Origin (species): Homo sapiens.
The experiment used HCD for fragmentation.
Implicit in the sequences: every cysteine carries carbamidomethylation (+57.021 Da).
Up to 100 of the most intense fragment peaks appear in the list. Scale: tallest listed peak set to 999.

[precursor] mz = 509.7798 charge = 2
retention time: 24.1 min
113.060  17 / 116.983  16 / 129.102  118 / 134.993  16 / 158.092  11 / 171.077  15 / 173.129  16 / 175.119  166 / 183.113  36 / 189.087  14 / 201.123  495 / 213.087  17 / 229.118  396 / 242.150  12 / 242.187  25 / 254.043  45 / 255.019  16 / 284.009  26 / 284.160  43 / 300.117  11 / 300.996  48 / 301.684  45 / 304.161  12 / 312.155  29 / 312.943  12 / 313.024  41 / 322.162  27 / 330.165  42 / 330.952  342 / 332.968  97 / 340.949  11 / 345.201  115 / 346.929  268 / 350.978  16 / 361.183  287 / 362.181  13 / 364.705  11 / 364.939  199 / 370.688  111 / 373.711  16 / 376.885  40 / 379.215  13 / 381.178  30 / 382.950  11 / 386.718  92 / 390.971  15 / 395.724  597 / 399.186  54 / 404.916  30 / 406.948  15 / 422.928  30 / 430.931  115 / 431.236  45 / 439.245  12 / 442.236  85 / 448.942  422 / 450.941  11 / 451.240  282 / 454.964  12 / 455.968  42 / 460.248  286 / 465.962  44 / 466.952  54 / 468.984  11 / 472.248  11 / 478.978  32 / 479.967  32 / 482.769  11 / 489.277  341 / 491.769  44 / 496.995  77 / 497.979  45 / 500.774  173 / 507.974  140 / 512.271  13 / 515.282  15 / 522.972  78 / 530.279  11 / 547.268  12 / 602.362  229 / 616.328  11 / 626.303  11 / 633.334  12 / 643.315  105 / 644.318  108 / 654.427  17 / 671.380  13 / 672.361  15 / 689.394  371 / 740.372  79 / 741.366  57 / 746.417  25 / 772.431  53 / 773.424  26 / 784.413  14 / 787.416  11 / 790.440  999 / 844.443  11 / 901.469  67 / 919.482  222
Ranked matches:
1) VETSLKGER, probability 99%
Mods: none
Explained intensity: 60%
From protein: Serine/threonine-protein kinase 35 (STK35, Q8TDR2)
Species: Homo sapiens
Measured neutral mass: 1017.545 Da
Order not shown by the fragments: none
Explained peaks: y1-NH3 at 158.092, internal-TS-H2O at 171.077, y1 at 175.119, internal-TS at 189.087, a2 at 201.123, b2 at 229.118, internal-LK at 242.187, y5++ at 301.684, y2 at 304.161, b3-H2O at 312.155, b3 at 330.165, y6++ at 345.201, y3 at 361.183, y7-H2O++ at 386.718, y7++ at 395.724, b4-H2O at 399.186, y8-H2O++ at 451.240, y8++ at 460.248, y4-NH3 at 472.248, y4 at 489.277, parent-H2O++ at 500.774, b5-H2O at 512.271, b5 at 530.279, y5 at 602.362, y6-H2O at 671.380, y6-NH3 at 672.361, y6 at 689.394, y7-H2O at 772.431, y7 at 790.440, b8 at 844.443, y8-H2O at 901.469, y8 at 919.482